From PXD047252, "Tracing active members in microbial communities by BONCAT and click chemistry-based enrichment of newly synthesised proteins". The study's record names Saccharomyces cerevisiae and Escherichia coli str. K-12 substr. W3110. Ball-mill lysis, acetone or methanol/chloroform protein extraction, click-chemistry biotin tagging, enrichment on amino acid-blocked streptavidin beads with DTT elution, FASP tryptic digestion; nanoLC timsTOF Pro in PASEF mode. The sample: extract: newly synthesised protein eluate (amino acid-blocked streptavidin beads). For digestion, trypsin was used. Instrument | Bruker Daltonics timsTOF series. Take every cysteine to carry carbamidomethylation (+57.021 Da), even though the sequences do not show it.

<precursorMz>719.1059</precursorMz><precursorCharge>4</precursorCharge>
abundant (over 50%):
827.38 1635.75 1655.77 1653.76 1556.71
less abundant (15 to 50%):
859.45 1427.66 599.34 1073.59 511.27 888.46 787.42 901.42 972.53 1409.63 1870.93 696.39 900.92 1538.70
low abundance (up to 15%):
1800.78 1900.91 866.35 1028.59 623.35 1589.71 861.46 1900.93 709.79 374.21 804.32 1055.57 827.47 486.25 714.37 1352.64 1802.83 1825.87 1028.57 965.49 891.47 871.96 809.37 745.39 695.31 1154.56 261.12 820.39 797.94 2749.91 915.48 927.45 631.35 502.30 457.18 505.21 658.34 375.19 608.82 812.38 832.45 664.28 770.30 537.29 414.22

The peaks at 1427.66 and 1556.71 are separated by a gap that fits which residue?
Difference 129.05, in line with glutamate (E) (residue mass 129.04).

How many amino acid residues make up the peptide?
It has 24 residues.

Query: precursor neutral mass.
A neutral mass of 2872.394 Da follows from (m/z − 1.00728) × 4.

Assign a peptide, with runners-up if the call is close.
DIEKLPYITFPEGSEEHTYLHAQR
Estimated probability: 99%

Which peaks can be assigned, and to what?
374.21 y3, 511.27 y4, 787.42 y6, 888.46 y7, 1154.56 y9, 1427.66 y12, 1556.71 y13, 1653.76 y14, 827.38 y14++, 900.92 y15++, 486.25 b4, 599.34 b5, 696.39 b6, 859.45 b7, 972.53 b8, 1073.59 b9, 537.29 b9++, 1352.64 y11-H2O, 1409.63 y12-H2O, 1538.70 y13-H2O, 1635.75 y14-H2O, 1055.57 b9-H2O, 261.12 int PY, 414.22 int YLH, 502.30 int KLPY, 901.42 y15++ iso1

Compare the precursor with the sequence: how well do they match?
Calculation gives m/z 719.1081, hence an error of -3.0 ppm.

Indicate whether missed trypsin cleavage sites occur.
No cut occurred after K4, so the count is 1.

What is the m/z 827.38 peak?
The peak at m/z 827.38 comes from y14++, that is, the last 14 residues (PEGSEEHTYLHAQR), charge 2+.

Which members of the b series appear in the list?
b4, b5, b6, b7, b8 and b9.